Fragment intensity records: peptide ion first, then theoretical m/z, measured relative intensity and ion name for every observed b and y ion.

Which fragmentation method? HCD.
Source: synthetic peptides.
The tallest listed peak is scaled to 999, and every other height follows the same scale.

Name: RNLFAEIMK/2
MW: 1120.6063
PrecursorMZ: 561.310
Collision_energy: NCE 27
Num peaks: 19
147.113 515 y1
271.151 12 b2
278.153 581 y2
301.674 25 b5^2
366.195 89 b6^2
384.235 18 b3
391.237 196 y3
422.737 86 b7^2
488.258 8 b8^2
520.280 29 y4
531.304 49 b4
591.317 31 y5
602.341 98 b5
731.383 911 b6
738.385 13 y6
844.468 999 b7
851.470 19 y7
965.512 30 y8
975.508 668 b8

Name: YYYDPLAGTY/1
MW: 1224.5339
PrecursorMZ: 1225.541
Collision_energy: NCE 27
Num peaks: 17
182.081 9 y1
283.129 18 y2
327.134 223 b2
340.150 6 y3
411.187 47 y4
490.197 43 b3
524.271 20 y5
605.224 282 b4
621.324 999 y6
702.277 113 b5
736.351 106 y7
815.361 229 b6
886.398 513 b7
899.415 23 y8
943.420 163 b8
1044.467 168 b9
1062.478 5 y9

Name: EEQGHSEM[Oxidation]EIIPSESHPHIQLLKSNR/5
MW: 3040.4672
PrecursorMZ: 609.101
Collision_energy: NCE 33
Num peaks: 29
175.119 29 y1
259.092 27 b2
309.190 11 y5^2
376.194 52 y3
402.575 32 y10^3
429.761 12 y7^2
448.262 10 y11^3
472.674 22 b8^2
486.303 31 y8^2
504.289 72 y4
537.196 47 b9^2
549.297 62 y14^3
554.833 32 y9^2
581.648 999 y15^3
603.359 277 y10^2
617.373 61 y5
619.343 94 y16^3
671.889 30 y11^2
715.405 79 y12^2
730.457 47 y6
779.926 67 y13^2
823.442 260 y14^2
858.516 57 y7
871.968 286 y15^2
944.341 16 b8
971.600 36 y8
1073.384 59 b9
1186.468 19 b10
1205.711 77 y10

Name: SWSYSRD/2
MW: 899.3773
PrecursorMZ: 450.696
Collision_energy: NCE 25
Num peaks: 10
274.119 249 b2
290.146 3 y2
314.140 1 y5^2
361.151 16 b3
377.178 48 y3
407.180 14 y6^2
540.241 108 y4
611.246 1 b5
627.273 999 y5
813.353 10 y6

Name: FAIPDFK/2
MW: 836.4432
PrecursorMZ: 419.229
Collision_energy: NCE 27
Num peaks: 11
147.113 65 y1
219.113 613 b2
253.634 20 y4^2
294.181 593 y2
310.176 34 y5^2
332.197 40 b3
409.208 69 y3
506.261 999 y4
544.277 9 b5
619.345 460 y5
690.382 256 y6

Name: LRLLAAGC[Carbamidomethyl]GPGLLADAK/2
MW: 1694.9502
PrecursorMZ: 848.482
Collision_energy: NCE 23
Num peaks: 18
147.113 183 y1
218.150 999 y2
333.177 169 y3
404.214 83 y4
517.298 166 y5
567.398 92 b5
590.337 75 b12^2
638.435 65 b6
739.911 249 b15^2
775.430 255 b16^2
784.456 70 y8
841.478 136 y9
1129.567 65 y12
1179.667 180 b12
1292.751 95 b13
1363.788 76 b14
1478.815 731 b15
1549.852 73 b16

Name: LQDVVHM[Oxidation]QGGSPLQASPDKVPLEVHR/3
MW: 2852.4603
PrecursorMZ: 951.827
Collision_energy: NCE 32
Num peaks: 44
175.119 184 y1
242.150 183 b2
312.178 61 y2
357.177 236 b3
375.716 35 y6^2
411.246 106 y3
456.245 162 b4
489.298 43 y8^2
540.289 33 y4
555.314 50 b5
584.774 49 b11^2
595.338 123 y10^2
633.301 28 b12^2
638.854 92 y11^2
674.373 33 y12^2
689.843 28 b13^2
692.373 124 b6
738.402 56 y13^2
750.426 999 y6
753.872 43 b14^2
789.391 25 b15^2
839.408 35 b7
843.470 97 y15^2
849.494 202 y7
915.497 52 y17^2
944.008 155 y18^2
967.467 44 b8
977.589 193 y8
1008.037 125 y19^2
1024.488 46 b9
1052.528 32 b20^2
1081.555 121 y20^2
1092.616 53 y9
1150.084 117 y21^2
1168.542 146 b11
1189.669 586 y10
1199.618 40 y22^2
1276.701 217 y11
1306.666 35 y24^2
1347.738 189 y12
1378.678 45 b13
1475.797 49 y13
1506.737 34 b14
1577.774 28 b15

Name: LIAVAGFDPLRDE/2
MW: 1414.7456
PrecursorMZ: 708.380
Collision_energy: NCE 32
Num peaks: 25
148.060 5 y1
227.175 666 b2
263.087 6 y2
298.213 790 b3
372.680 4 y6^2
397.281 104 b4
419.188 38 y3
468.318 25 b5
474.725 3 y8^2
510.243 12 y9^2
525.340 9 b6
532.273 10 y4
559.777 5 y10^2
595.296 3 y11^2
629.325 999 y5
672.408 5 b7
744.352 114 y6
787.435 4 b8
891.421 85 y7
948.442 484 y8
1019.479 627 y9
1118.548 174 y10
1153.673 3 b11
1189.585 371 y11
1302.669 11 y12

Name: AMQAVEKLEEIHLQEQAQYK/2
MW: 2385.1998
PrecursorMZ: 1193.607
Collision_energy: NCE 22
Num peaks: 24
438.235 174 y3
501.249 155 b5
509.272 152 y4
630.292 155 b6
637.330 157 y5
758.376 131 y12^2
758.387 131 b7
766.373 163 y6
871.471 192 b8
894.432 350 y7
1000.513 285 b9
1007.516 219 y8
1039.023 573 b18^2
1120.554 999 b19^2
1129.556 676 b10
1144.575 626 y9
1242.640 545 b11
1257.659 227 y10
1379.699 276 b12
1386.701 246 y11
1492.783 250 b13
1515.744 135 y12
1628.828 238 y13
1749.884 108 b15

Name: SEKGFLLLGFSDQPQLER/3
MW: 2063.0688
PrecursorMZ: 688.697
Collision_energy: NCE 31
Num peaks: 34
173.092 9 b3^2
175.119 119 y1
217.082 18 b2
304.162 92 y2
321.682 217 y5^2
331.679 8 b6^2
345.177 21 b3
385.711 11 y6^2
388.221 34 b7^2
402.198 19 b4
417.246 120 y3
444.763 21 b8^2
473.274 32 b9^2
545.304 62 y4
549.267 58 b5
560.275 20 y9^2
588.786 14 y10^2
590.324 24 b11^2
642.357 999 y5
647.838 13 b12^2
662.351 235 b6
758.412 18 y13^2
770.416 210 y6
775.435 364 b7
885.442 219 y7
888.519 115 b8
945.540 202 b9
972.474 324 y8
1092.609 34 b10
1119.543 71 y9
1176.564 209 y10
1289.648 25 y11
1294.668 16 b12
1422.726 19 b13

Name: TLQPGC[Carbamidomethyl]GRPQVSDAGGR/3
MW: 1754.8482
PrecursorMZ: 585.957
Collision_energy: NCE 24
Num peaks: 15
175.119 6 y1
215.139 82 b2
343.198 80 b3
360.199 17 y4
443.723 10 y9^2
521.773 4 y10^2
550.284 46 y11^2
562.258 13 y6
630.299 5 y12^2
658.810 30 y13^2
698.836 8 b13^2
707.336 999 y14^2
762.865 34 b15^2
771.366 156 y15^2
886.438 4 y9

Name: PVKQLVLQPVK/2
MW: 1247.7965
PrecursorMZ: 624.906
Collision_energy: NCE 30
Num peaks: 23
147.113 276 y1
197.128 412 b2
246.181 38 y2
325.223 204 b3
343.234 742 y3
453.282 303 b4
453.792 88 b8^2
471.293 110 y4
502.319 74 b9^2
526.845 999 y9^2
551.853 22 b10^2
566.366 145 b5
576.379 134 y10^2
584.377 241 y5
665.434 169 b6
683.445 333 y6
778.519 129 b7
796.529 510 y7
906.577 319 b8
924.588 688 y8
1052.683 500 y9
1102.698 48 b10
1151.751 61 y10

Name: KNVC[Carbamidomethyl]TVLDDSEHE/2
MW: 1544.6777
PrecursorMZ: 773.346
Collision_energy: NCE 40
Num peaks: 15
148.060 40 y1
243.145 146 b2
285.119 999 y2
342.214 146 b3
414.162 69 y3
501.194 173 y4
502.244 25 b4
603.292 49 b5
616.221 123 y5
702.360 45 b6
731.248 115 y6
844.332 132 y7
943.400 40 y8
1044.448 39 y9
1204.479 38 y10

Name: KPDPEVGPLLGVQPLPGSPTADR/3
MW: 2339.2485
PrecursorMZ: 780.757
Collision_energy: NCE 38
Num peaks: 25
175.119 417 y1
181.095 49 y3^2
226.155 239 b2
290.146 46 y2
341.182 77 b3
361.183 47 y3
362.187 33 b7^2
400.698 204 y8^2
410.714 80 b8^2
467.256 29 b9^2
552.308 42 b11^2
559.283 229 y5
567.277 102 b5
646.315 67 y6
666.346 100 b6
703.337 202 y7
723.367 230 b7
800.390 999 y8
933.504 212 b9
1010.527 816 y10
1046.588 78 b10
1103.609 956 b11
1138.585 68 y11
1202.678 99 b12
1330.737 84 b13